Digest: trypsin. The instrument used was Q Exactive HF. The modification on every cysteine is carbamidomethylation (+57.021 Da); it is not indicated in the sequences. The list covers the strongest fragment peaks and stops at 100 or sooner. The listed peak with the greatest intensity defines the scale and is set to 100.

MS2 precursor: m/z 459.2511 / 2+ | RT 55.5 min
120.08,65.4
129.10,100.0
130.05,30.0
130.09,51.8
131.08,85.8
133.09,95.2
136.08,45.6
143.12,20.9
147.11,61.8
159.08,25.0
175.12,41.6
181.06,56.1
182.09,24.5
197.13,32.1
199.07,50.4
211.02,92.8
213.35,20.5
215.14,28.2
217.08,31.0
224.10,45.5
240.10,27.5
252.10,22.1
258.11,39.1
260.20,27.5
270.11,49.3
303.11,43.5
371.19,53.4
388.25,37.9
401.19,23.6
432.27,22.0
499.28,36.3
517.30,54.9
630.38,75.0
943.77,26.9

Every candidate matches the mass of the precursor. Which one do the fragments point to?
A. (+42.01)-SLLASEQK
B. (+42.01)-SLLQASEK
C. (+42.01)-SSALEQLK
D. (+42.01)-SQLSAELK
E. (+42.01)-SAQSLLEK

Choose C, (+42.01)-SSALEQLK.

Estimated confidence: 0.99
Ion assignments: 129.10 -> y(1)-H2O, 630.38 -> y(5), 147.11 -> y(1), 517.30 -> y(4), 130.09 -> y(1)-NH3, 199.07 -> b(2)-H2O, 270.11 -> b(3)-H2O, 388.25 -> y(3), 499.28 -> y(4)-H2O, 217.08 -> b(2), 130.05 -> b(1), 260.20 -> y(2)